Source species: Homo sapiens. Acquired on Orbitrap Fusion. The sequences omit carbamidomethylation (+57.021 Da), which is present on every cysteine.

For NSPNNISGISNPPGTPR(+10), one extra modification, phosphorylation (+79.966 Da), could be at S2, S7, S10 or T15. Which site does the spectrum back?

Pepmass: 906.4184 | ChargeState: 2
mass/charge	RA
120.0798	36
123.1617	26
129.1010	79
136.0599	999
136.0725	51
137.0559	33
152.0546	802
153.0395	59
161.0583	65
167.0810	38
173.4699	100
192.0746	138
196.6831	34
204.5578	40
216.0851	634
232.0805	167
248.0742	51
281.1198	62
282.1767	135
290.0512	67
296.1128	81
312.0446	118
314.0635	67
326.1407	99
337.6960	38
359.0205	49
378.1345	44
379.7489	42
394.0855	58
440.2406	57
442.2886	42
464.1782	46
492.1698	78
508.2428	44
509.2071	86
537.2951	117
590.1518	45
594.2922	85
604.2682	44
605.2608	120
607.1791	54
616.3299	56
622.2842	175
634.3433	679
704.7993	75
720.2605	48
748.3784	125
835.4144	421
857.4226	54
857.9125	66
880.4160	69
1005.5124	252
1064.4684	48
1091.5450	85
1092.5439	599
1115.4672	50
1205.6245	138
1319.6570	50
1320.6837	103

The fragment evidence, b5 at 607.1791, y11 at 1092.5439 and y12 at 1205.6245, agrees with S2 but not with S7. With the modification on S2 there is a fit to y8 at 835.4144, y10 at 1005.5124 and y11 at 1092.5439; with it on S10 there is not. The observation of y6 at 634.3433, y8 at 835.4144 and y11 at 1092.5439 is consistent with S2 and inconsistent with T15. The modification is on S2: NS(ph)PNNISGISNPPGTPR(+10).

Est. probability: 0.99
Peak annotations: {"281.1198": "b3-H3PO4", "282.1767": "y2", "326.1407": "PNN internal", "440.2406": "y4", "509.2071": "b5-H3PO4", "537.2951": "y5", "590.1518": "b5-NH3", "607.1791": "b5", "616.3299": "y6-H2O", "622.2842": "b6-H3PO4", "634.3433": "y6", "720.2605": "b6", "748.3784": "y7", "835.4144": "y8", "857.4226": "p-H3PO4++", "857.9125": "p-H3PO4++ isotope", "1005.5124": "y10", "1092.5439": "y11", "1205.6245": "y12", "1319.6570": "y13"}